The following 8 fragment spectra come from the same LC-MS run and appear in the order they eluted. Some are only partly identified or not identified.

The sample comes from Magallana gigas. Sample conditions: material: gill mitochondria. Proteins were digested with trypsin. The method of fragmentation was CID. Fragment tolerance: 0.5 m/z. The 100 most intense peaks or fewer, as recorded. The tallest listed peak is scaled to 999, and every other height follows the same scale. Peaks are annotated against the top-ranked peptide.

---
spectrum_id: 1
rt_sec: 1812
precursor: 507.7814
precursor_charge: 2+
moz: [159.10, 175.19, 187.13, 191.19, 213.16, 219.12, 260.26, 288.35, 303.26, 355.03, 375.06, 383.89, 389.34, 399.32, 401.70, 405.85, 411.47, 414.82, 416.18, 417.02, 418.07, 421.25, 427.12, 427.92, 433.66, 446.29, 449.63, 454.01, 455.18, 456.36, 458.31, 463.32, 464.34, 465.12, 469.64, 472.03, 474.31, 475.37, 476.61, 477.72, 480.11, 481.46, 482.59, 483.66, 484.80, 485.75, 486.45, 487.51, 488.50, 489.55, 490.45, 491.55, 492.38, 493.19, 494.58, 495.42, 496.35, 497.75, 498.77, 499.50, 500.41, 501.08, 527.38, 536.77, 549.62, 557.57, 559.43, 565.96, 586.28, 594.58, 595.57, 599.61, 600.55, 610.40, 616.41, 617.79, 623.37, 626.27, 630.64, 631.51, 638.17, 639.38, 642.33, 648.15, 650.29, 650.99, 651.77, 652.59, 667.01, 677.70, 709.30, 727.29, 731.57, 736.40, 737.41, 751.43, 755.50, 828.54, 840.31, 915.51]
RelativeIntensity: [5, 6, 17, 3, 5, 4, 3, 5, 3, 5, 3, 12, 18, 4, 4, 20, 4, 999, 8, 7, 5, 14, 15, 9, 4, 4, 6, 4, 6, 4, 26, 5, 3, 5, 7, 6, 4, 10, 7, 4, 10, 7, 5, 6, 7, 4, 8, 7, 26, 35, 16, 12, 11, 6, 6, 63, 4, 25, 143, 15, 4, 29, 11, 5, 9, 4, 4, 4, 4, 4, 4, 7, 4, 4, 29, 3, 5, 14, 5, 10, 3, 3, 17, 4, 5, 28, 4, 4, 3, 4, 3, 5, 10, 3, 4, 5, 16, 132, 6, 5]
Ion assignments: y4 at 488.50; y6 at 616.41; y8 at 828.54; y8²⁺ at 414.82; y9²⁺ at 458.31; precursor-H2O²⁺ at 498.77
Hits:
- VSPN[Deamidated]GAVTLR | highly likely
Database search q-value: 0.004 | Stretches of unproven order: P3-N4, G5-A6, V7-R10

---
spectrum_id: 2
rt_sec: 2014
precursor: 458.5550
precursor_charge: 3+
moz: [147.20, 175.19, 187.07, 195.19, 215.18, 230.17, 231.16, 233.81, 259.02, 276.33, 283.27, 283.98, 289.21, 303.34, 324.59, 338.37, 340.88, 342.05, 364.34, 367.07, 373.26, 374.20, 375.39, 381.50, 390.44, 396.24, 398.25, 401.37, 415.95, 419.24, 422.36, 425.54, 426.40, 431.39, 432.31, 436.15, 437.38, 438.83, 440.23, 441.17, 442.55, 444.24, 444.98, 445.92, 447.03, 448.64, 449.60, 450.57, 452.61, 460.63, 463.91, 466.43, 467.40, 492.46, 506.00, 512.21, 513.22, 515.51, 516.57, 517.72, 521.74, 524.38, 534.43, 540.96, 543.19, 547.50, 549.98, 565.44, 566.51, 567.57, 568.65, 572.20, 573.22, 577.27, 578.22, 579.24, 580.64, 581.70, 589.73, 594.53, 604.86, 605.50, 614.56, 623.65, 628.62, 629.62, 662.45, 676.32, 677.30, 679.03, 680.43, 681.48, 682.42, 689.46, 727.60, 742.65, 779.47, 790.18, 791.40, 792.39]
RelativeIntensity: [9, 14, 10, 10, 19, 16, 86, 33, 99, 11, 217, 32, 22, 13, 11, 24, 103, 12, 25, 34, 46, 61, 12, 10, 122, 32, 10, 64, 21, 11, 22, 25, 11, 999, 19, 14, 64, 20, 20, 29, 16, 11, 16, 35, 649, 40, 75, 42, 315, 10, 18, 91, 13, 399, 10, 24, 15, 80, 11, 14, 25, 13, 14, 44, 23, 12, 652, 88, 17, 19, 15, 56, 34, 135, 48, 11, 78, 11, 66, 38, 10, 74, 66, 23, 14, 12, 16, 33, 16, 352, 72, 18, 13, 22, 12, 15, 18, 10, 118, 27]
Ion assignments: y3 at 466.43; y4 at 565.44; y4²⁺ at 283.27; y5 at 680.43; y5²⁺ at 340.88; y6²⁺ at 390.44; y8²⁺ at 492.46; y9²⁺ at 549.98; b3-H2O at 373.26; b3-NH3 at 374.20; b5-H2O at 577.27; b7-H2O at 791.40; precursor-H2O³⁺ at 452.61; b3-NH3+i at 375.39; y3+i at 467.40; y4+i at 566.51; b5-H2O+i at 578.22; y5+i at 681.48
Hits:
- QFN[Deamidated]GM[Oxidation]VDVYRK | almost certain
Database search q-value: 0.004 | Stretches of unproven order: Q1-F2, G4-M5, Y9-K11

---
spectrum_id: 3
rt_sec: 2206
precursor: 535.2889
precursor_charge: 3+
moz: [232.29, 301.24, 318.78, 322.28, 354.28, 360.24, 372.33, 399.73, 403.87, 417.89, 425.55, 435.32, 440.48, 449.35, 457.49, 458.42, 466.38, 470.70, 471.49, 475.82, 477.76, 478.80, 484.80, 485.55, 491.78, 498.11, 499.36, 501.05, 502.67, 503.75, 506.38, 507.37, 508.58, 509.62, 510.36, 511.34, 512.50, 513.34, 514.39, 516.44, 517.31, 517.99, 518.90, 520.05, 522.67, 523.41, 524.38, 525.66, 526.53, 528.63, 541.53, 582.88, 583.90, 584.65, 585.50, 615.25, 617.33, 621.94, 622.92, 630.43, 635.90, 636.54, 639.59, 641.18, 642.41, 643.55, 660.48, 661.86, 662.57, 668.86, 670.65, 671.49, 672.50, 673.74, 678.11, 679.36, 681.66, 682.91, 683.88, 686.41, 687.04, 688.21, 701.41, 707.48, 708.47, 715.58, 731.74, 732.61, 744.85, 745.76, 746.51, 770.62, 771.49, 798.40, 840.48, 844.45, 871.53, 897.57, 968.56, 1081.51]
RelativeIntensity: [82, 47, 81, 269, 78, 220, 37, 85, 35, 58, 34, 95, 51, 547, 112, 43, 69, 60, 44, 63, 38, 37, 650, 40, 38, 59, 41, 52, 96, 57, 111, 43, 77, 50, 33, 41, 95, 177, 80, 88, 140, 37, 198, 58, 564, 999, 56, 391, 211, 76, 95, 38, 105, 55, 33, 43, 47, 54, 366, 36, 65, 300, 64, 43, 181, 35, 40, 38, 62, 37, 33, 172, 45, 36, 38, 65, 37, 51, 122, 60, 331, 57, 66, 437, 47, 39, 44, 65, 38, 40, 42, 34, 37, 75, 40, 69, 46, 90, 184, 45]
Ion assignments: y2 at 232.29; y3 at 360.24; y4 at 523.41; y5 at 636.54; y5²⁺ at 318.78; y6 at 707.48; y9²⁺ at 525.66; b7 at 798.40; b7²⁺ at 399.73; b8 at 897.57; b8²⁺ at 449.35; b9 at 968.56; b9²⁺ at 484.80; b10²⁺ at 541.53; b11²⁺ at 622.92; b12²⁺ at 687.04; y4-NH3 at 506.38; y9-H2O²⁺ at 516.44; y4-NH3+i at 507.37; y4+i at 524.38; y6+i at 708.47
Hits:
- RPLTSQDVALYQGR | almost certain
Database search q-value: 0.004 | Stretches of unproven order: R1-S5, Q6-D7, G13-R14

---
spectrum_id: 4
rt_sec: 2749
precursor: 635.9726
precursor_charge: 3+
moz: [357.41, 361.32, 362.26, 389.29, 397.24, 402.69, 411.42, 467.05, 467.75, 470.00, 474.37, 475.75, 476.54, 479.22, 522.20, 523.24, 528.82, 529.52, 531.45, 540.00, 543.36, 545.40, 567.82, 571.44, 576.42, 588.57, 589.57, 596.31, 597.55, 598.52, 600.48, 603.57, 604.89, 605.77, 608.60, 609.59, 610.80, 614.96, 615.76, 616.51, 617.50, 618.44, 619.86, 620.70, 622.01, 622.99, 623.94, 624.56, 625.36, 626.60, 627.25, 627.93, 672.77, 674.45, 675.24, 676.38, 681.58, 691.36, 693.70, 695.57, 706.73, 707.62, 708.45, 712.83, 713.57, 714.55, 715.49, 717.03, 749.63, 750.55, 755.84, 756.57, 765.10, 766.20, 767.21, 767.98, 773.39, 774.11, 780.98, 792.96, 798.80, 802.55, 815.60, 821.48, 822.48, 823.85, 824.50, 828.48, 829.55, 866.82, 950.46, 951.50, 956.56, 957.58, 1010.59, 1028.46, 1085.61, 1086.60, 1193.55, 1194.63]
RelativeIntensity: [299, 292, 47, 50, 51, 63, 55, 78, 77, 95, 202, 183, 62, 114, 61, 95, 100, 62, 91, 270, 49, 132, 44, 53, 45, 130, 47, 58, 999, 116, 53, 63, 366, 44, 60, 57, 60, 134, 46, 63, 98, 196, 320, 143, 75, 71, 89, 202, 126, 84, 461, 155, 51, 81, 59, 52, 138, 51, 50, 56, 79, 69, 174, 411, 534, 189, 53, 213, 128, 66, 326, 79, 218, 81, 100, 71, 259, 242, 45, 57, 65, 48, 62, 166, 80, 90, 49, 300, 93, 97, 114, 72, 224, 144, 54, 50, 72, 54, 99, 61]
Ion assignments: y3 at 361.32; y4 at 474.37; y5 at 545.40; y6 at 616.51; y7 at 713.57; y7²⁺ at 357.41; y8 at 828.48; y9 at 956.56; y10 at 1085.61; y10²⁺ at 543.36; b8 at 821.48; b9 at 950.46; b9²⁺ at 475.75; b10²⁺ at 540.00; b11 at 1193.55; b11²⁺ at 597.55; b13²⁺ at 681.58; b14²⁺ at 717.03; b15²⁺ at 773.39; b17²⁺ at 866.82; y9-H2O²⁺ at 470.00; b7-NH3 at 691.36; b11-H2O²⁺ at 588.57; y3+i at 362.26; y7+i at 714.55; b8+i at 822.48; y8+i at 829.55; b9+i at 951.50; y9+i at 957.58; y10+i at 1086.60; b11+i at 1194.63
Hits:
- NHN[Deamidated]GIGNIEQDPAALGER | more likely than not
- N[Deamidated]HNGIGNIEQDPAALGER | less likely
- NHNGIGN[Deamidated]IEQDPAALGER | less likely
From protein: P-type domain-containing protein (A0A8W8IXY4)

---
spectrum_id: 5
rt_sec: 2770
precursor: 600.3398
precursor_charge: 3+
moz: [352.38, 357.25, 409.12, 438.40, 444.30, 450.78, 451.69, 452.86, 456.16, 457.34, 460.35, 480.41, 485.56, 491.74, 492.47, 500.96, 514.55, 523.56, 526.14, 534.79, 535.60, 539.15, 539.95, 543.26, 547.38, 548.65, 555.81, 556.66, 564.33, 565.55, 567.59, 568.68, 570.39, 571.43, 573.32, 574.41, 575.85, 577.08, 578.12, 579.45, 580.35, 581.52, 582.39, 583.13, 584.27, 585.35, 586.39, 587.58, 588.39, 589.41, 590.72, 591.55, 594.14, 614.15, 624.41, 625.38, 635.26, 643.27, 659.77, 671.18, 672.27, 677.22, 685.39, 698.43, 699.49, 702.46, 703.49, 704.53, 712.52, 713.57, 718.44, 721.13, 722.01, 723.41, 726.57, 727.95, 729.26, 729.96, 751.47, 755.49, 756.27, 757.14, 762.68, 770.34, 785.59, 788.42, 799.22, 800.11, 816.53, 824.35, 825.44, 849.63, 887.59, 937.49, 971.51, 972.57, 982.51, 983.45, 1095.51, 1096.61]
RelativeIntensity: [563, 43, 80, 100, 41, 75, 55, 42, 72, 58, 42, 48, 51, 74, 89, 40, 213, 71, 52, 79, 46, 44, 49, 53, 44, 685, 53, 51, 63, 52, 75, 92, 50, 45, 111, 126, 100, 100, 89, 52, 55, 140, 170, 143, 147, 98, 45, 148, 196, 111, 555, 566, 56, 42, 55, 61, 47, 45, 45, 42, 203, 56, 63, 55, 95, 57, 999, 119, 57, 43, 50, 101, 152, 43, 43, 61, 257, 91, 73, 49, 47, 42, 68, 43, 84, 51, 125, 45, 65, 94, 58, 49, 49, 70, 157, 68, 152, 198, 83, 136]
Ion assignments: y7 at 703.49; y7²⁺ at 352.38; y8 at 816.53; y14²⁺ at 722.01; b4 at 357.25; b5 at 456.16; b6 at 584.27; b7 at 699.49; b10 at 983.45; b10²⁺ at 492.47; b11 at 1096.61; b11²⁺ at 548.65; b15²⁺ at 729.96; y6-H2O or b12-H2O²⁺ at 588.39; y13²⁺ or b14-H2O²⁺ at 672.27; y7+i at 704.53
Hits:
- GSIVVQN[Deamidated]GQVLPPAPPPK | more likely than not
- GSIVVQNGQ[Deamidated]VLPPAPPPK | less likely

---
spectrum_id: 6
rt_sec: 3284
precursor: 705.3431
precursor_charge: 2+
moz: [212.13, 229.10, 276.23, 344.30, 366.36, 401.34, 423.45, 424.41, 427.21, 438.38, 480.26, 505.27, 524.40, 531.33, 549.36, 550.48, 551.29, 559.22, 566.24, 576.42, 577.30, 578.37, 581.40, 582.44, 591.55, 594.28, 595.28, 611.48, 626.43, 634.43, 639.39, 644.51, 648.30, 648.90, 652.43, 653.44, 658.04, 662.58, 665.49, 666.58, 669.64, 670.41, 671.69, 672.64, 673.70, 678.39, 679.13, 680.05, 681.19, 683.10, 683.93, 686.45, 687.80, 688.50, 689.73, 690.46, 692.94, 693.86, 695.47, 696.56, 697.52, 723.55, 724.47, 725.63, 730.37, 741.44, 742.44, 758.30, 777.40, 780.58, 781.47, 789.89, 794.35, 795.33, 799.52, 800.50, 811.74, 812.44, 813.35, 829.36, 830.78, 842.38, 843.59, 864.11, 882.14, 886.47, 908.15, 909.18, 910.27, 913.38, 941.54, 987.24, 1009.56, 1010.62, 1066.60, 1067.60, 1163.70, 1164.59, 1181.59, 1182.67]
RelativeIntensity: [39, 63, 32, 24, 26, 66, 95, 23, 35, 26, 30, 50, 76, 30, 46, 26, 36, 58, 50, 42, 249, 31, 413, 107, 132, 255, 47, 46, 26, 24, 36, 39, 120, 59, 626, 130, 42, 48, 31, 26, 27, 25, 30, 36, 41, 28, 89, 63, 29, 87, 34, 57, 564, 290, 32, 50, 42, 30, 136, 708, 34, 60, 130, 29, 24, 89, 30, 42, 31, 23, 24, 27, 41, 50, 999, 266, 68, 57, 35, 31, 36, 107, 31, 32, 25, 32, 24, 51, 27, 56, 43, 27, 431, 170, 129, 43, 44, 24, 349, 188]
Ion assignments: y2 at 276.23; y3 at 423.45; y4 at 524.40; y5 at 581.40; y6 at 652.43; y7 at 799.52; y9 at 1009.56; y10 at 1066.60; y11 at 1181.59; y11²⁺ at 591.55; y12²⁺ at 648.30; b2 at 229.10; b3 at 344.30; b4 at 401.34; b6 at 611.48; b8 at 829.36; b9 at 886.47; y6-H2O at 634.43; y7-H2O at 781.47; y11-H2O at 1163.70; b2-NH3 at 212.13; b5-H2O at 480.26; b6-NH3 at 594.28; b7-NH3 at 741.44; b8-NH3 at 812.44; precursor-H2O²⁺ at 696.56; y3+i at 424.41; y5+i at 582.44; b6-NH3+i at 595.28; y6+i at 653.44; b7-NH3+i at 742.44; y7+i at 800.50; b8-NH3+i at 813.35; y9+i at 1010.62; y10+i at 1067.60; y11+i at 1182.67
Hits:
- NNN[Deamidated]GPIFAGTFTR | almost certain
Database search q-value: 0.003 | From protein: Protocadherin Fat 4 (CGI_10011029, K1QB61) | Stretches of unproven order: P5-I6, T12-R13

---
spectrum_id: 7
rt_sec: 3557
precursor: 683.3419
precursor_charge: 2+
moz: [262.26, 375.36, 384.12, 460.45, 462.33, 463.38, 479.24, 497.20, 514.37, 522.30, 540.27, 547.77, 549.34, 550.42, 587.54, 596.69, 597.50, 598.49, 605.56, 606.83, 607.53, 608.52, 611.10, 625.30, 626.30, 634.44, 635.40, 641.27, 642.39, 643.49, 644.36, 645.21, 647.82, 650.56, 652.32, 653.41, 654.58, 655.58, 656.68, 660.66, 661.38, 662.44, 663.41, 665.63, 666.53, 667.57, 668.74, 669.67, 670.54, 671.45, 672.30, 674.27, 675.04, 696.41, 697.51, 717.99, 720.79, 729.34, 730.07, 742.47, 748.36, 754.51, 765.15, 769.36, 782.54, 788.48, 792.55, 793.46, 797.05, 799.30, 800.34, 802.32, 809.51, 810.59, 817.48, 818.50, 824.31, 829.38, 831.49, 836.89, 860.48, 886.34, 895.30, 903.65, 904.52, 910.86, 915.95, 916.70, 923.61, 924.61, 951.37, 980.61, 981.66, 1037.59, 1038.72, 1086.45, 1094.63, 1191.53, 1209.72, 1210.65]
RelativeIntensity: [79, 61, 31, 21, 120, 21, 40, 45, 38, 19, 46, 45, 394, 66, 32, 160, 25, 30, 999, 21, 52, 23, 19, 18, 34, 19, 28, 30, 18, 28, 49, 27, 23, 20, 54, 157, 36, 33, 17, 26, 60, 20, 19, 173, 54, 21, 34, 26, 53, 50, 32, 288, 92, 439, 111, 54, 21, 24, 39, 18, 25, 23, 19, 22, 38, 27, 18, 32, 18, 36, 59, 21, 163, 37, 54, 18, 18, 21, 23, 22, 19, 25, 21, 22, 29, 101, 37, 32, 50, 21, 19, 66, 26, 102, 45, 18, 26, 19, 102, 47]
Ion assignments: y2 at 262.26; y3 at 375.36; y4 at 462.33; y5 at 549.34; y6 at 696.41; y7 at 809.51; y8 at 923.61; y9 at 980.61; y10 at 1037.59; y11 at 1094.63; y12 at 1209.72; y12²⁺ at 605.56; b8 at 670.54; b9 at 817.48; b10 at 904.52; b7-NH3 at 540.27; b8-H2O at 652.32; b8-NH3 at 653.41; precursor-H2O²⁺ at 674.27; y4+i at 463.38; y5+i at 550.42; b8-NH3+i at 654.58; y6+i at 697.51; y7+i at 810.59; b9+i at 818.50; y8+i at 924.61; y9+i at 981.66; y10+i at 1038.72; y12+i at 1210.65
Hits:
- GVN[Deamidated]GGGNLFSSLSR | almost certain
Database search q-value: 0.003 | Stretches of unproven order: G1-V2, S13-R14

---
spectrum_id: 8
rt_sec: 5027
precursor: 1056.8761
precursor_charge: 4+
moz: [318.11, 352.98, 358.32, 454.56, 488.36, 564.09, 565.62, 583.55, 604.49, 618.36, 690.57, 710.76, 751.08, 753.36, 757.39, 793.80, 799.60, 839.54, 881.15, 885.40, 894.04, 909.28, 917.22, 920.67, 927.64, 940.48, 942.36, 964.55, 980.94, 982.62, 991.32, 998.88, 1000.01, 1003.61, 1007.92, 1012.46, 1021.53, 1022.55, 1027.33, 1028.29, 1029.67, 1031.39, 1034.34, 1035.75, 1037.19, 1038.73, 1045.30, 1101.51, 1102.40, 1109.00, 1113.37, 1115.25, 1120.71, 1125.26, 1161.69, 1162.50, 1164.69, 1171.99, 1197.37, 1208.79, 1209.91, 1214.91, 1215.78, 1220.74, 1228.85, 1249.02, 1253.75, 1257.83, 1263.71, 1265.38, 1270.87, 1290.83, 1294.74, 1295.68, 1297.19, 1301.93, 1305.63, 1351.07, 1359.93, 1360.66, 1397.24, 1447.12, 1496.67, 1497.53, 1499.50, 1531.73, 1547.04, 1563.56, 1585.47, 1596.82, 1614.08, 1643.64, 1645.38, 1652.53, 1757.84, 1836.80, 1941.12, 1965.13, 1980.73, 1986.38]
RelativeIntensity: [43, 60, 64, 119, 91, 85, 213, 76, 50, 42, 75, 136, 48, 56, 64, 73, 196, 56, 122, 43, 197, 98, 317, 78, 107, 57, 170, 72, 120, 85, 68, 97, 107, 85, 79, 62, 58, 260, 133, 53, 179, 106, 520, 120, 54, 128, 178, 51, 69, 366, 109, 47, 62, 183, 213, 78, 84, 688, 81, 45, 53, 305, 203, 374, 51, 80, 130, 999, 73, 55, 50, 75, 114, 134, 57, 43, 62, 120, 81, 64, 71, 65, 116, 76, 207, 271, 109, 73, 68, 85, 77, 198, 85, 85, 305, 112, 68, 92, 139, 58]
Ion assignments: y9 at 1038.73; y17²⁺ at 998.88; y18²⁺ at 1034.34; y26²⁺ at 1496.67; y31³⁺ at 1171.99; y32³⁺ at 1214.91; y33³⁺ at 1257.83; b8 at 920.67; b13 at 1359.93; b18²⁺ at 1022.55; y9-NH3 at 1021.53; b12-H2O at 1270.87; b31-H2O²⁺ at 1757.84; y21²⁺ or b22²⁺ at 1220.74
Hits:
- LLLLQEPLIVVGAFYLLFLAVIVYVRLDFSITKDEAK isolated at M+2 | about even